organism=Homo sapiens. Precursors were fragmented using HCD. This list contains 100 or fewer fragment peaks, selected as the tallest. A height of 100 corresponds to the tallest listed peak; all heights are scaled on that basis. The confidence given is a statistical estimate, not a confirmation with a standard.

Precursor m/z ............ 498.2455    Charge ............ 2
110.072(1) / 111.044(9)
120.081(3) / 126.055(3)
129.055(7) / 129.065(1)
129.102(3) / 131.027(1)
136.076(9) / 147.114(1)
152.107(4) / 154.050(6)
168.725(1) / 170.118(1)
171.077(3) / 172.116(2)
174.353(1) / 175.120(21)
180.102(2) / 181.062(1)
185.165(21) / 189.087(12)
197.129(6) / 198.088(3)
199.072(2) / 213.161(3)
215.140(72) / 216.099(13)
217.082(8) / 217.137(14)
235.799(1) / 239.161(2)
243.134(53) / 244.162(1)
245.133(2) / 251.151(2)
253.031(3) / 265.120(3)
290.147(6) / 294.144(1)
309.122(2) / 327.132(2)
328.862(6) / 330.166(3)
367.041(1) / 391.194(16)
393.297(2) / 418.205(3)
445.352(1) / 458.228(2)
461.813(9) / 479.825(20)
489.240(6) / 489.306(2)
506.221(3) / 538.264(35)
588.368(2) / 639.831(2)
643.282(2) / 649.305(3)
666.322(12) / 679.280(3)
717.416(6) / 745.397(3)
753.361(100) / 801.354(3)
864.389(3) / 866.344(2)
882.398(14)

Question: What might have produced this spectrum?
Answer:
1. LESQFTDR - 99%

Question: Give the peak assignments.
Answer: immonium F (120.081), y1+ (175.120), int. ES-CO (189.087), int. SQ-H2O (198.088), int. ES-H2O (199.072), a2+ (215.140), int. SQ (216.099), int. ES (217.082), b2+ (243.134), y2+ (290.147), b3+ (330.166), y3+ (391.194), b4+ (458.228), prec-H2O++ (489.240), y4+ (538.264), y5+ (666.322), y6+ (753.361), y7-H2O+ (864.389), y7+ (882.398)

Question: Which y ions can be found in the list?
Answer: y1, y2, y3, y4, y5, y6 and y7.

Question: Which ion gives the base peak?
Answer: m/z 753.361, ion y6+, the last 6 residues (SQFTDR), charge 1+.